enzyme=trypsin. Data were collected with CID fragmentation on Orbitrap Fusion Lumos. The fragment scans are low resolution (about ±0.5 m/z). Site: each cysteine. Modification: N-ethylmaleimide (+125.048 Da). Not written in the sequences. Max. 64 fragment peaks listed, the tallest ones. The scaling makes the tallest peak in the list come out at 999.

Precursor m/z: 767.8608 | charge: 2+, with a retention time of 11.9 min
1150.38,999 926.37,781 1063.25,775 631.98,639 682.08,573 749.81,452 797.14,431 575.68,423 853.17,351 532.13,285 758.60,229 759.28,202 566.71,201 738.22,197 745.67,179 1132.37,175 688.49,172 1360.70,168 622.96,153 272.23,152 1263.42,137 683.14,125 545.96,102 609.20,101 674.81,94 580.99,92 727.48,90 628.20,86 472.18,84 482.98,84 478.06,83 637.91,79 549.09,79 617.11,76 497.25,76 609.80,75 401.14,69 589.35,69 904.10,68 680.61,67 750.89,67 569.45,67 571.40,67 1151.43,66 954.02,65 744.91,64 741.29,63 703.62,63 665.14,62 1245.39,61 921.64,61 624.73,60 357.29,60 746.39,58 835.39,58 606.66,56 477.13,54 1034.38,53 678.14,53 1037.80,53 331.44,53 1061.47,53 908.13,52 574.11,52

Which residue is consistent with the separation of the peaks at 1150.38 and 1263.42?
Delta = 113.04; match: leucine or isoleucine (L/I) (residue mass 113.08).

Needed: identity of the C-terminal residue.
Arginine (R)

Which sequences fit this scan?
{"TGIISHEDTYNER": "99%"}

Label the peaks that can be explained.
b3	272.23
a4	357.29
y3-17	401.14
b5	472.18
y8^2+	532.13
y9-18^2+	566.71
y9^2+	575.68
y4	580.99
b6	609.20
y10^2+	631.98
y5-17	665.14
y5	682.08
y5 M+1	683.14
b7	738.22
precursor-18^2+	758.60
y6	797.14
b8-18	835.39
b8	853.17
y7-18	908.13
y7	926.37
y8	1063.25
y9-18	1132.37
y9	1150.38
y9 M+1	1151.43
y10-18	1245.39
y10	1263.42
b12	1360.70

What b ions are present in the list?
b3, b5, b6, b7, b8 and b12.

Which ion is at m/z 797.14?
The ion y6 accounts for m/z 797.14: the last 6 residues (DTYNER), charge 1+.

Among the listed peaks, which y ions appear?
y4, y5, y6, y7, y8, y9 and y10.

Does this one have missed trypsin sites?
Count: 0.